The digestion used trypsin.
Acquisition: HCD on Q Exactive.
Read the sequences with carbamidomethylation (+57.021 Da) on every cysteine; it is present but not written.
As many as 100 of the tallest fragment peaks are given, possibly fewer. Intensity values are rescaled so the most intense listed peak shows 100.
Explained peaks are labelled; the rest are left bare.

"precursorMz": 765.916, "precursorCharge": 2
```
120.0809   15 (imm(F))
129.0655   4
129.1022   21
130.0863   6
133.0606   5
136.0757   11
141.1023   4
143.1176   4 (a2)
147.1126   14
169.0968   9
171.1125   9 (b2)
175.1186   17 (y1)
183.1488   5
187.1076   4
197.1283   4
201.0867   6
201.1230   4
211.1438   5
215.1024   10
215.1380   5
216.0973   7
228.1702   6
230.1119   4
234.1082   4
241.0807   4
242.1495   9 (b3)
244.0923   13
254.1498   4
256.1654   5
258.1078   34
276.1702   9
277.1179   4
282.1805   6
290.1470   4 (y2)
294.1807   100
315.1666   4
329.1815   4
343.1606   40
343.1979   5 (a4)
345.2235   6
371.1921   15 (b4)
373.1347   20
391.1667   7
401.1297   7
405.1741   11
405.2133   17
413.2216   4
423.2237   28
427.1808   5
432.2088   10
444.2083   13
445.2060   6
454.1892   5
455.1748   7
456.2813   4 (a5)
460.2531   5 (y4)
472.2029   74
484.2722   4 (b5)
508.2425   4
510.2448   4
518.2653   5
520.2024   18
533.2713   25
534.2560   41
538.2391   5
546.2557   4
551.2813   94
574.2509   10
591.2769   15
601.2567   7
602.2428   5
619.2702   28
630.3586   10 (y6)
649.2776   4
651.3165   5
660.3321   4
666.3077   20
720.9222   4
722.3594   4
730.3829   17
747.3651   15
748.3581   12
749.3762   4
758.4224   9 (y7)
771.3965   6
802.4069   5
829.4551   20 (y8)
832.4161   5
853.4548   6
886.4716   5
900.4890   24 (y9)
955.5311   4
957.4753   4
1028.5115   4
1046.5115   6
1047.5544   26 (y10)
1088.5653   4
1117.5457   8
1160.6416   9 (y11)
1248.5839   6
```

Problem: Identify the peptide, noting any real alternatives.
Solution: IGAELFAAQGLAVDR - high